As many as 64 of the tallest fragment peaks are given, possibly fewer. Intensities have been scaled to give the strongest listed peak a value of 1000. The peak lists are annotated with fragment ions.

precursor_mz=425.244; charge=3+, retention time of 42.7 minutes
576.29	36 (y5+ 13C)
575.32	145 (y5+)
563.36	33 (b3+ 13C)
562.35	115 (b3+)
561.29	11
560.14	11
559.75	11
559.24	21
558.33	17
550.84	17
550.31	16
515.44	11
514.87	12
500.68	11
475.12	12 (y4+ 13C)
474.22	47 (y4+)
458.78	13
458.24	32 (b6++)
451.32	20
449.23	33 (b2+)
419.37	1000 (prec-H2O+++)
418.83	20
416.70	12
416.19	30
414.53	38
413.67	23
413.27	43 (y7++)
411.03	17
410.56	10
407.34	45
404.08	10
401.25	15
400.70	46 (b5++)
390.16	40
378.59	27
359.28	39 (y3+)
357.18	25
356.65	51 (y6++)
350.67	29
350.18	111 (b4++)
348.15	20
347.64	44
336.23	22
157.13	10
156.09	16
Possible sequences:
1. [TMTpro]-GSLHTDIAR - 99%
Explained intensity: 74%; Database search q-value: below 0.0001; Source protein: Putative dipeptidase (KY5_3220c, A0A291Q9J8); Order not shown by the fragments: G1-S2, I7-R9

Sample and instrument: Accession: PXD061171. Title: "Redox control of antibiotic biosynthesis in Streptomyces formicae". The sample is from Streptomyces formicae. Recorded for this sample: material: whole-cell biomass; medium: SFM agar; time: 5 days growth. The proteins underwent trypsin digestion. Instrument: Orbitrap Eclipse, CID. Fragment m/z values are accurate only to about 0.5.